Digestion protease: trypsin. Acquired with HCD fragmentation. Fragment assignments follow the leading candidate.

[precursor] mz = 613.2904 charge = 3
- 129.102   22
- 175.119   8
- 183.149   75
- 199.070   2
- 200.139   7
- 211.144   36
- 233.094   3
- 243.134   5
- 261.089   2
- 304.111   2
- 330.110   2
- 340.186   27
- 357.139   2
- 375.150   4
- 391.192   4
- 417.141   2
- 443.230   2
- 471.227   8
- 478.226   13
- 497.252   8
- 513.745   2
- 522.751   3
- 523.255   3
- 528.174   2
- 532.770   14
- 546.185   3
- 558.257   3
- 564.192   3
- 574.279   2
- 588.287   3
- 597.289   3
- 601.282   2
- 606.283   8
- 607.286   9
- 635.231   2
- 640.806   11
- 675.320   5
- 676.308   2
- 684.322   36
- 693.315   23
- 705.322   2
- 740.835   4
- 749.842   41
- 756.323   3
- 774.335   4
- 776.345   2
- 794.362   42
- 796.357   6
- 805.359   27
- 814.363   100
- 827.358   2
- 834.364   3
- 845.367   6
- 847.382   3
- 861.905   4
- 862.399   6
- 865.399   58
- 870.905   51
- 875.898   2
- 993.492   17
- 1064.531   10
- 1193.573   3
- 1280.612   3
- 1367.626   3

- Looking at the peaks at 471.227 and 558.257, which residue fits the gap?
  The match is serine (S): gap 87.030, residue mass 87.032.

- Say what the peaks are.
  814.363 (y15^2), 183.149 (a2), 865.399 (y8), 870.905 (y16^2), 794.362 (y7), 749.842 (y14^2), 211.144 (b2), 684.322 (y13^2), 340.186 (b3), 805.359 (y15-18^2), 693.315 (y6), 993.492 (y9), 532.770 (y10^2), 478.226 (y4), 640.806 (y12^2), 1064.531 (y10), 607.286 (parent-18^3), 606.283 (y5), 497.252 (y9^2), 471.227 (b4), 175.119 (y1), 200.139 (internal AK), 845.367 (b8), 862.399 (y16-17^2), 243.134 (internal LE), 675.320 (y13-18^2), 774.335 (b7), 391.192 (y3), 740.835 (y14-18^2), 861.905 (y16-18^2), 375.150 (internal SSEA), 1367.626 (y13), 847.382 (y8-18), 523.255 (b10^2 13C), 558.257 (b5), 1193.573 (y11), 233.094 (internal EM-28), 522.751 (b10^2), 1280.612 (y12), 597.289 (y11^2), 756.323 (b7-18), 588.287 (y11-18^2), 827.358 (b8-18), 513.745 (b10-18^2), 304.111 (internal SSE), 443.230 (a4), 776.345 (y7-18), 261.089 (internal EM)

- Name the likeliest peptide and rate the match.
  PLEMSSEAKATSQSSER
ID confidence: 99%

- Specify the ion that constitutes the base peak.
  That peak, m/z 814.363, is y15^2: the last 15 residues (EMSSEAKATSQSSER), charge 2+.

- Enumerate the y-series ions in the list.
  y1, y3, y4, y5, y6, y7, y8, y9, y10, y11, y12, y13, y14, y15 and y16.

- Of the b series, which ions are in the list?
  b2, b3, b4, b5, b7, b8 and b10.

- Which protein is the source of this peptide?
  StAR-related lipid transfer protein 7, mitochondrial (STARD7, Q9NQZ5), residues 340 to 356.